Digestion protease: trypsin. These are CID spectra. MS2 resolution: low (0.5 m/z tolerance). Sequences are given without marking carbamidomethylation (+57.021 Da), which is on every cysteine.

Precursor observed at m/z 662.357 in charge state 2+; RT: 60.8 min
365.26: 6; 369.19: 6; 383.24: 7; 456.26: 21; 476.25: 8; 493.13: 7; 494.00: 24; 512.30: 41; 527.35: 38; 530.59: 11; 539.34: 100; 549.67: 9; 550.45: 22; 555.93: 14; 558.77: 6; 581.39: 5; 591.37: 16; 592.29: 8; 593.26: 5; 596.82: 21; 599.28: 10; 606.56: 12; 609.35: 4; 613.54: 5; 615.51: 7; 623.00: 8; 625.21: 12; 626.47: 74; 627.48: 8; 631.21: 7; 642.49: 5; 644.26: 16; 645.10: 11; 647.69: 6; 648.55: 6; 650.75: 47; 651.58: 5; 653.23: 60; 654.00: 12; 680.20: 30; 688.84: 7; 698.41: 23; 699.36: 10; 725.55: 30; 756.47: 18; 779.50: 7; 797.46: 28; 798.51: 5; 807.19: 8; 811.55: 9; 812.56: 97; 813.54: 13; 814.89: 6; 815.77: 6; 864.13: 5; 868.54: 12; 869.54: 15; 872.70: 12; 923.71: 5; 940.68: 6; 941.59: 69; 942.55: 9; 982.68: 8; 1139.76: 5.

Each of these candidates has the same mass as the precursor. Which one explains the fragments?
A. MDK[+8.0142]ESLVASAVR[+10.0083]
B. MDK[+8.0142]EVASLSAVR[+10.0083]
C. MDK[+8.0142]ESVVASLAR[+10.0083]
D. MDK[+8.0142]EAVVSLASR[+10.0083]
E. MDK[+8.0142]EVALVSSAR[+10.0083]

Final answer: C, MDK[+8.0142]ESVVASLAR[+10.0083].

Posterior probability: 99%
Assignments:
* 365.26 = b3-H2O
* 369.19 = y3
* 383.24 = b3
* 456.26 = y4
* 512.30 = b4
* 527.35 = y5
* 539.34 = y10(2+)
* 581.39 = b5-H2O
* 596.82 = y11(2+)
* 599.28 = b5
* 609.35 = y6-NH3
* 626.47 = y6
* 627.48 = y6 M+1
* 653.23 = parent-H2O(2+)
* 698.41 = b6
* 699.36 = b6 M+1
* 725.55 = y7
* 779.50 = b7-H2O
* 797.46 = b7
* 798.51 = b7 M+1
* 812.56 = y8
* 813.54 = y8 M+1
* 868.54 = b8
* 923.71 = y9-H2O
* 941.59 = y9
* 942.55 = y9 M+1
* 1139.76 = b11